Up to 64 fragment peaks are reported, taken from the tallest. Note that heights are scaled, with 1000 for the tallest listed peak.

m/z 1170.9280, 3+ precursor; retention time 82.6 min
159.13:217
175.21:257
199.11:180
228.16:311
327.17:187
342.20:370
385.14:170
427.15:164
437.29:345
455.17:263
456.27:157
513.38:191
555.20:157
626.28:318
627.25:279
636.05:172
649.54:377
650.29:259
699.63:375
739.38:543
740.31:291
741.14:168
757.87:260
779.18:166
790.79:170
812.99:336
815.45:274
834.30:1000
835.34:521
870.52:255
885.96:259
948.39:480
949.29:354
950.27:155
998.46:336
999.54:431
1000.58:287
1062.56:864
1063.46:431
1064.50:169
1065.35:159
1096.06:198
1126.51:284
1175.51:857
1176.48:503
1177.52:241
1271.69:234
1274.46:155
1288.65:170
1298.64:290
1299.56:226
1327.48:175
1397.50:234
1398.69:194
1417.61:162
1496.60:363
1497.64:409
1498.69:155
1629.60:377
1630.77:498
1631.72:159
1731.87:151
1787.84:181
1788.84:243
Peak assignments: y1 (175.21), y3 (437.29), b5 (555.20), b6 (626.28), b12++ (650.29), b13++ (699.63), b7 (739.38), b7 isotope (740.31), b15++ (812.99), y14++ (815.45), y7 (834.30), y7 isotope (835.34), b8 (870.52), y8 (948.39), y8 isotope (949.29), b9 (998.46), y9 (1062.56), y9 isotope (1063.46), y10 (1175.51), y10 isotope (1176.48), y11 (1288.65), b12 (1298.64), b12 isotope (1299.56), b13 (1397.50), b13 isotope (1398.69), y12 (1417.61), b14 (1496.60), b14 isotope (1497.64), y14 (1629.60), y16 (1787.84), y16 isotope (1788.84)
Ranked matches: {"IGDRIAIMQNGEVVQVGTPDEILNNPANDYVR": 0.75, "IGDRIAIMQNGEVVQVGTPDEIINNPANDYVR": 0.25}
Neutral mass: 3509.762 Da

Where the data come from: The enzyme used for digestion was trypsin. The fragmentation method was HCD, and the measurements were made on Orbitrap Fusion. Fragment m/z values are accurate only to about 0.5.